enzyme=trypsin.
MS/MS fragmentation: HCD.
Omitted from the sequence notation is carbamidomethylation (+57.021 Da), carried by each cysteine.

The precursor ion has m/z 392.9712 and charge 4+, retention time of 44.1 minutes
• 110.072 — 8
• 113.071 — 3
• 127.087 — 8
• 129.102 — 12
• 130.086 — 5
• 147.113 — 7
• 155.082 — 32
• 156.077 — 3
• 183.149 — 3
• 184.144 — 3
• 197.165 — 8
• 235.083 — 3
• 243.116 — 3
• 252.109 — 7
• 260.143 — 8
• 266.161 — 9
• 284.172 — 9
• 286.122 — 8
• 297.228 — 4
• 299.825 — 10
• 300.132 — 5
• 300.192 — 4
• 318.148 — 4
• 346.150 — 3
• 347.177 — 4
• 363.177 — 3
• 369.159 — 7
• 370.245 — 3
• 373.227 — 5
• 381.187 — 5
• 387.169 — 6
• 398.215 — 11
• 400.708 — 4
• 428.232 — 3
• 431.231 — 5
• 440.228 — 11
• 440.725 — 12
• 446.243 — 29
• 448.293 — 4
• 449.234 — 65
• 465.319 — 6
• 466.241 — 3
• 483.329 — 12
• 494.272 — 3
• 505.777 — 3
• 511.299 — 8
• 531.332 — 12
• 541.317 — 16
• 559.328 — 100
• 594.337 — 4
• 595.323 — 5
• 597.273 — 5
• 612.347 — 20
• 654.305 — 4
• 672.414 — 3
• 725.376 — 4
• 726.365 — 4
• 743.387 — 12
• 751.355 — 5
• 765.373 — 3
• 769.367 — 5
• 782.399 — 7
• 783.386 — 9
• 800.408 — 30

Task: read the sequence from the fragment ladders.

For the precursor at m/z 392.9712 in charge state 4+, the neutral mass is 1567.856 Da.

For the y series, read from the C-terminus and start from water plus a proton (19.018):
y1 147.113: +128.095 = K
y2 284.172: +137.059 = H
y3 398.215: +114.043 = N
y4 511.299: +113.084 = L/I
y5 612.347: +101.048 = T
y6 743.387: +131.040 = M
y7 800.408: +57.021 = G
From the last y ion to the intact peptide (MH+): 768.45 = an unread stretch

b ladder from the N-terminus, baseline proton = 1.007:
b2 260.143: +259.136 = perhaps K + M (order unknown)
b3 347.177: +87.034 = S
b4 446.243: +99.066 = V
b5 559.328: +113.085 = L/I
b6 672.414: +113.086 = L/I

Joining the ladders at b 672.414 and y 800.408: 97.05 = P

Sequence with mass gaps: [gap 259.136]SVLLPGMTLNHK. L = Leu or Ile.

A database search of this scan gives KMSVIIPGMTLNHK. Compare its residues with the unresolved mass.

KM weighs 259.135, for the gap of 259.136.
Its calculated mass is 1567.858 Da, and the precursor gives 1567.856.

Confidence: high
Ion assignments: b5 (559.33) | y8²⁺ (449.23) | int(PG) (155.08) | y7 (800.41) | b4 (446.24) | y5 (612.35) | b5-H2O (541.32) | y8-NH3²⁺ (440.73) | y6 (743.39) | a5 (531.33) | y1-H2O (129.10) | y8-H2O²⁺ (440.23) | y3 (398.22) | y8³⁺ (299.83) | y2-H2O (266.16) | y2 (284.17) | y7-NH3 (783.39) | int(PG-CO) (127.09) | int(PGM) (286.12) | b2 (260.14) | Imm-H (110.07) | y4 (511.30) | y1 (147.11) | y7-H2O (782.40) | int(NH) (252.11) | int(PGMT) (387.17) | y5-NH3 (595.32) | int(MSVI) (431.23) | y1-NH3 (130.09) | y3-NH3 (381.19) | y5-H2O (594.34) | b3 (347.18) | int(MSV) (318.15) | y7²⁺ (400.71) | int(SVI) (300.19) | y6-NH3 (726.37) | y6-H2O (725.38) | b4-H2O (428.23) | b6 (672.41) | y9²⁺ (505.78) | int(TLNH) (466.24) | b2-NH3 (243.12) | y4-NH3 (494.27)